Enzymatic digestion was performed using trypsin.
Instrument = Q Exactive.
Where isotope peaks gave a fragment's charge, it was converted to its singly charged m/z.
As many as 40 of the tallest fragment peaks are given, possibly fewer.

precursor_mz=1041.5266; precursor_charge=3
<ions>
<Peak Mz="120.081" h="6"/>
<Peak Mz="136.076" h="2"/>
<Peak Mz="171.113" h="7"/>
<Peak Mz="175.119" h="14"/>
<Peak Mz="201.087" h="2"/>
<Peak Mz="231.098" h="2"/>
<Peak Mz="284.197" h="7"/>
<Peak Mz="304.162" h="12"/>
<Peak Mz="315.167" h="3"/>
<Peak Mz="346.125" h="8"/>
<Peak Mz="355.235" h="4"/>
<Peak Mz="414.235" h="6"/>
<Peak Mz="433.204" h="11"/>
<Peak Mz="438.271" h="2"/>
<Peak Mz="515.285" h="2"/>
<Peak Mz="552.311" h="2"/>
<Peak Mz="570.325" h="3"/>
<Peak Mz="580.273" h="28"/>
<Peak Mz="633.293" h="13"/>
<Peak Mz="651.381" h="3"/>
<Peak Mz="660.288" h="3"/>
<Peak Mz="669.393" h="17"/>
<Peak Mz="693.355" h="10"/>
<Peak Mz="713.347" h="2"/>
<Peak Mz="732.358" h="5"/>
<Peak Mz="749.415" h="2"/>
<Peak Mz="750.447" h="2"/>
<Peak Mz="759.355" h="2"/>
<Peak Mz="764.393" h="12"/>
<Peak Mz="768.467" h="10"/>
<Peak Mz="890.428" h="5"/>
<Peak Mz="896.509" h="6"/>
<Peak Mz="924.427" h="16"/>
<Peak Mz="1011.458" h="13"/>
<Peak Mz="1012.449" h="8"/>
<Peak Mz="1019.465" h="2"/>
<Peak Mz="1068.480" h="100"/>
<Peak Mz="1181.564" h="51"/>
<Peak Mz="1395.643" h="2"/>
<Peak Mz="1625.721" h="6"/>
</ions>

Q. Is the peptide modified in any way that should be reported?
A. Yes. Modification list: carbamidomethylation on C24.

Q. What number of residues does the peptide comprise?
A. Residues: 30.

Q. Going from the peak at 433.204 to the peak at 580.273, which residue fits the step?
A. Difference 147.069, in line with phenylalanine (F) (residue mass 147.068).

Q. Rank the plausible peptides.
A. VALATGGVVQSTVSNITEDVLGSC[Carbamidomethyl]ALFEER
Match confidence: near certain
Other candidates: n/a

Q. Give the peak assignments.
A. 120.081 -> F immonium; 171.113 -> b_2+; 175.119 -> y_1+; 231.098 -> TE internal; 284.197 -> b_3+; 304.162 -> y_2+; 315.167 -> VQS internal; 346.125 -> TED internal; 355.235 -> b_4+; 414.235 -> VVQS internal; 433.204 -> y_3+; 438.271 -> b_5-H2O+; 552.311 -> b_7-H2O+; 570.325 -> b_7+; 580.273 -> y_4+; 651.381 -> b_8-H2O+; 669.393 -> b_8+; 693.355 -> y_5+; 750.447 -> b_9-H2O+; 764.393 -> y_6+; 768.467 -> b_9+; 924.427 -> y_7+; 1011.458 -> y_8+; 1068.480 -> y_9+; 1181.564 -> y_10+

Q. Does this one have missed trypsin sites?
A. No missed cleavages.

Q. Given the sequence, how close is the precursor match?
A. m/z calculated: 1041.5273. Resulting error: -0.7 ppm.

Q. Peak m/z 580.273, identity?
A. The peak at m/z 580.273 belongs to y_4+, i.e. the last 4 residues (FEER), charge 1+.